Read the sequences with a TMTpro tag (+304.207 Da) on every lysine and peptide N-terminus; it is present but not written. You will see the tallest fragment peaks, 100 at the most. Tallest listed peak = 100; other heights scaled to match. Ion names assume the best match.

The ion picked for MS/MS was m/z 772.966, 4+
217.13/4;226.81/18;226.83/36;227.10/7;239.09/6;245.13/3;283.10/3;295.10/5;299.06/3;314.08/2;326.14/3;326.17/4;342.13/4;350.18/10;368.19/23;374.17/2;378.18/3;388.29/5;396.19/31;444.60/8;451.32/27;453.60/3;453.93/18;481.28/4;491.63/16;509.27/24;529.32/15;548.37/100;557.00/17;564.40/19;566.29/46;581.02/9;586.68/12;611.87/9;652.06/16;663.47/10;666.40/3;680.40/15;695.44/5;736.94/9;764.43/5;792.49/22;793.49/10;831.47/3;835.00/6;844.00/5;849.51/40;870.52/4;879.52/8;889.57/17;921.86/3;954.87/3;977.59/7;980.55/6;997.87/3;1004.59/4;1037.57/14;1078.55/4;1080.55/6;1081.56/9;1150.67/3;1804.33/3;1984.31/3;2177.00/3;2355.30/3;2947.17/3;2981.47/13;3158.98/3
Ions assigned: y1 +K = 451.32; y2 +L = 564.40; y3 +V = 663.47; y5 +PE = 889.57; y6 +D = 1004.59; y9^2 +LTI = 666.40; b6^2 = 611.87; b7^2 +H = 680.40; b7^3 = 453.93; b8^2 +L = 736.94; b8^3 = 491.63; b9^2 +I = 793.49; b9^3 = 529.32; b10^2 +T = 844.00; b11^2 +A = 879.52; b11^3 = 586.68; b10-H2O^2 = 835.00; b11-H2O^2 = 870.52; b13-H2O^2 = 977.59; internal IDP = 326.17; internal DPE = 342.13
Proposed peptides:
1. VKVN(deam)GDHLITALTIDPEVLK, 90%
PTMs: deamidation on N4
Elemental formula: C122[13C]21H241N27[15N]6O40
Calculated monoisotopic mass: 3087.8365 Da
Bond coverage: 11 of 19
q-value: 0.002
Source protein: Nucleoid-associated protein Bd3732 (Bd3732, Q6MH31)
Organism: Bdellovibrio bacteriovorus
Measured neutral mass: 3087.835 Da
Order not shown by the fragments: V1-D6, L12-I14, P16-E17

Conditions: The peptides come from proteins digested with trypsin. Recorded on Orbitrap Fusion Lumos.